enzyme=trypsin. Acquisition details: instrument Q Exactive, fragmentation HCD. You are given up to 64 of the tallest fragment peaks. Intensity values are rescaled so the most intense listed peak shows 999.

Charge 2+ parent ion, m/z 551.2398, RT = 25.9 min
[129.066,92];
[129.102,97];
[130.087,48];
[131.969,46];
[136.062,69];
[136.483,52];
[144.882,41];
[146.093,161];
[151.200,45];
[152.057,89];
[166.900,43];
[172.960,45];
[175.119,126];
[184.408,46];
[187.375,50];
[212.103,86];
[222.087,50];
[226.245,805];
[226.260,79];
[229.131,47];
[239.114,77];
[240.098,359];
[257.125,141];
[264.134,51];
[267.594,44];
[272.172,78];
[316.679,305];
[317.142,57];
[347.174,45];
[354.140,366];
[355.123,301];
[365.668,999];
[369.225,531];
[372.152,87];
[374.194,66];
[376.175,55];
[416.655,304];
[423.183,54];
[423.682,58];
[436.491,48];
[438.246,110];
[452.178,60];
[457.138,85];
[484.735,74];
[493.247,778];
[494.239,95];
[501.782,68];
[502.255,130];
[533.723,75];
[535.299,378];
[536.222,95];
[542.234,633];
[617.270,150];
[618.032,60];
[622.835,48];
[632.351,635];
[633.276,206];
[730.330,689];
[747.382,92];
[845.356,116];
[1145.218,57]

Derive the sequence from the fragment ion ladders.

The uncharged mass of the precursor at m/z 551.2398 (2+) is 1100.465 Da.

We read the y series from the C-terminus, starting from water plus a proton (19.018):
y1 175.119: +156.101 = R
y2 272.172: +97.053 = P
y3 369.225: +97.053 = P
y4 536.222: +166.997 = S(+79.97)
y5 633.276: +97.054 = P
y6 730.330: +97.054 = P
y7 845.356: +115.026 = D
Whole peptide (MH+) minus the last y ion: 256.12 = perhaps Q + Q

From the N-terminus, the b series, with one proton (1.007) as its origin:
b2 257.125: +256.118 = perhaps Q + Q
b3 372.152: +115.027 = D

What the steps support is [256.118]DPPS[+79.9663]PPR; they leave the rest open.

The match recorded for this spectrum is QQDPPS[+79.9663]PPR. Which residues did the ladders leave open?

Gap 256.118 -> QQ (256.117)
The whole peptide comes to 1100.465 Da, against 1100.465 measured.

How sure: 99%
Labelled peaks:
365.668	y6++
730.330	y6
632.351	y6-H3PO4
542.234	precursor-H2O++
369.225	y3
535.299	y5-H3PO4
354.140	b3-H2O
240.098	b2-NH3
316.679	y6-H3PO4++
355.123	b3-NH3
633.276	y5
257.125	b2
502.255	precursor-H3PO4++
175.119	y1
845.356	y7
438.246	y4-H3PO4
536.222	y4
747.382	y7-H3PO4
372.152	b3
272.172	y2
239.114	b2-H2O
374.194	y7-H3PO4++
452.178	b4-NH3
423.682	y7++ M+1
317.142	y5++
423.183	y7++
229.131	a2